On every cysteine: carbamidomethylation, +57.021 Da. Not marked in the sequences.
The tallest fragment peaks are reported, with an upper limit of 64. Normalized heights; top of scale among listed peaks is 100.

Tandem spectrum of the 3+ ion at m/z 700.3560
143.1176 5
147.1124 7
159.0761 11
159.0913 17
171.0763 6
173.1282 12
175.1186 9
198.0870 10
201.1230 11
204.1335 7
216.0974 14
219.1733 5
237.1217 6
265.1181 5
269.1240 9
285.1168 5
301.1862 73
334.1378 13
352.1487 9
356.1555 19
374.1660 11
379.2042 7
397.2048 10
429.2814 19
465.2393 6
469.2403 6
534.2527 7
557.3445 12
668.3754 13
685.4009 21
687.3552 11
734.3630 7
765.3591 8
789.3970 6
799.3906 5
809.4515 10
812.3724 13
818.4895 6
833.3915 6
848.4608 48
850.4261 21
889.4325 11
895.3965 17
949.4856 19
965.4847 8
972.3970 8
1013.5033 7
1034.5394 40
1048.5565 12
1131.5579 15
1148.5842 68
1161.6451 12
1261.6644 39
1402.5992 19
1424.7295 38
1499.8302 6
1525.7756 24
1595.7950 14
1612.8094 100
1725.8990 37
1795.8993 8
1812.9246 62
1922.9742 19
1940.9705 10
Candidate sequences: unknown

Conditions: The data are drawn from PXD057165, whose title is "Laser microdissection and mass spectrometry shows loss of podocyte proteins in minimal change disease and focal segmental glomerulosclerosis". The biological material was derived from Homo sapiens. FFPE kidney sections on PEN slides, deparaffinized; glomeruli laser-microdissected; proteins extracted by heating at 98°C in Tris/zwittergent, reduced with TCEP, alkylated with iodoacetamide, digested with trypsin/LysC; label-free LC-MS/MS on Q Exactive. Sample conditions: material: kidney glomeruli (laser-microdissected, FFPE biopsy); clinical group: membranous nephropathy. The peptides result from digestion with trypsin. Tandem mass spectra were obtained on Q Exactive.